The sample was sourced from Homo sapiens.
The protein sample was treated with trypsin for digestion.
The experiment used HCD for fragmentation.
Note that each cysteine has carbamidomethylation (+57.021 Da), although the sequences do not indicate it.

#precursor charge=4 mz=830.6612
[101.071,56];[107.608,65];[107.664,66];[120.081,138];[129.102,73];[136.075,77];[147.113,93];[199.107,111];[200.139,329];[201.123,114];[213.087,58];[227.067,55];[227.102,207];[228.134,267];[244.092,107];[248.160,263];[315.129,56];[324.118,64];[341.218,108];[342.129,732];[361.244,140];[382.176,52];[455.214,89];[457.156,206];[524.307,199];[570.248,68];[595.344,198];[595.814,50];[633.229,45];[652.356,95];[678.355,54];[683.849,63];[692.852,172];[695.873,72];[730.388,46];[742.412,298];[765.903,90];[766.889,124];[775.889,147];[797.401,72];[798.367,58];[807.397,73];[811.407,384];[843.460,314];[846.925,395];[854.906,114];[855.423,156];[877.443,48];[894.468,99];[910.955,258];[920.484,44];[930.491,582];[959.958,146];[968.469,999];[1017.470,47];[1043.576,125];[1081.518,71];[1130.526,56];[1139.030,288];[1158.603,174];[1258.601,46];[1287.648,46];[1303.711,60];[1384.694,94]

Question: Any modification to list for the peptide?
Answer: No, none to report.

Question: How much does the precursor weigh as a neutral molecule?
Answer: Taking the proton mass 1.00728 off the m/z and then multiplying by 4 gives 3318.616 Da.

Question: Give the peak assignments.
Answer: y1 +K = 147.113 | y2 +T = 248.160 | y3 +I = 361.244 | y4 +Y = 524.307 | y5 +A = 595.344 | y6 +F = 742.412 | y7 +T = 843.460 | y8 +S = 930.491 | y9 +L = 1043.576 | y10 +D = 1158.603 | y11 +E = 1287.648 | y12 +P = 1384.694 | y12++ = 692.852 | b2 +NI = 228.134 | b3 +I = 341.218 | b6 +AEH = 678.355 | b7 +E = 807.397 | b8 +I = 920.484 | b10++ +RN = 595.814 | b11 +I = 1303.711 | b11++ = 652.356 | b12++ +S = 695.873 | b13++ +C = 775.889 | b14++ +A = 811.407 | b15++ +A = 846.925 | b16++ +Q = 910.955 | b17++ +D = 968.469 | b19++ +PE = 1081.518 | b20++ +D = 1139.030 | y1-H2O = 129.102 | y12-H2O++ = 683.849 | b13-H2O++ = 766.889 | b17-NH3++ = 959.958 | b20-NH3++ = 1130.526 | a2 = 200.139 | int(PE-CO) = 199.107 | int(IS) = 201.123 | int(DP) = 213.087 | int(PE) = 227.102 | int(QD) = 244.092 | int(AQD) = 315.129 | int(DPE-H2O) = 324.118 | int(DPE) = 342.129 | int(FAY) = 382.176 | int(PEDL) = 455.214 | int(DPED) = 457.156 | immonium Q = 101.071 | immonium F = 120.081 | immonium Y = 136.075

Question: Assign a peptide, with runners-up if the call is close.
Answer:
1. NIIAEHEIRNISCAAQDPEDLSTFAYITK	0.99